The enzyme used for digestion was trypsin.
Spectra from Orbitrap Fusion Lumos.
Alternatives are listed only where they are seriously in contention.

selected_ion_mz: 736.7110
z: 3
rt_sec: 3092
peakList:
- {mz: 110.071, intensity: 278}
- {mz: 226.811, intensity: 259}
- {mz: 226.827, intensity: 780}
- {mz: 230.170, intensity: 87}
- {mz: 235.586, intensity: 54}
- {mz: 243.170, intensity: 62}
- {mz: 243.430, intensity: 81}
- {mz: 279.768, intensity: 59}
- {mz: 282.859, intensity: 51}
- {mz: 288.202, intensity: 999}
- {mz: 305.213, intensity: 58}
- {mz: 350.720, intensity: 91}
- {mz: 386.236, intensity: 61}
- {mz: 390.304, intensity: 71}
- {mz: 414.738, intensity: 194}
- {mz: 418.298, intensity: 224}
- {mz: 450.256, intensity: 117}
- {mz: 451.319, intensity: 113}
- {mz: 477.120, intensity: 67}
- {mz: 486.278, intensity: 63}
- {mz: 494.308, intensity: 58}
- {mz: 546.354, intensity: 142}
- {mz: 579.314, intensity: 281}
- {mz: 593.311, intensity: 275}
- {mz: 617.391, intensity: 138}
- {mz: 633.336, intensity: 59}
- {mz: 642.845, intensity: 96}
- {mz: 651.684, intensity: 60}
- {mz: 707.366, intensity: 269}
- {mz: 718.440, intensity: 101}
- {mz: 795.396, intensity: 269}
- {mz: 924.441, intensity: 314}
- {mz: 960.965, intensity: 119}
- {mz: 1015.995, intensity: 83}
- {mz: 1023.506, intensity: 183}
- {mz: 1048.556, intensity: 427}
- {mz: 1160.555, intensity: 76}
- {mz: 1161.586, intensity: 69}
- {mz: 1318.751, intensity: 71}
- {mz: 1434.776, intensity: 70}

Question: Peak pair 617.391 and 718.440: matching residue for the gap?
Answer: The residue mass of threonine (T) is 101.048, which matches the gap of 101.049.

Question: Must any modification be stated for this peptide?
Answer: Yes, it has a TMTpro tag on the N-terminus.

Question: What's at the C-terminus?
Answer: Arginine, symbol R.

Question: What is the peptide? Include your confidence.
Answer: {"[TMTpro]-IQATAGSDHVEYGTADIR": 0.99}

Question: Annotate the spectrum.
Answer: 110.071 imm H; 288.202 y2; 305.213 intact tag; 390.304 a1; 418.298 b1; 546.354 b2; 593.311 b9^2; 617.391 b3; 642.845 b10^2; 707.366 b11^2; 718.440 b4; 795.396 y7; 924.441 y8; 960.965 b16^2; 1023.506 y9; 1048.556 b8

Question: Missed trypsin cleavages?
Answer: No missed cleavages.

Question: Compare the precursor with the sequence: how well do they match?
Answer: theoretical_mz=736.7120; error=-1.4 ppm.

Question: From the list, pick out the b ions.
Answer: b1, b2, b3, b4, b8, b9, b10, b11 and b16.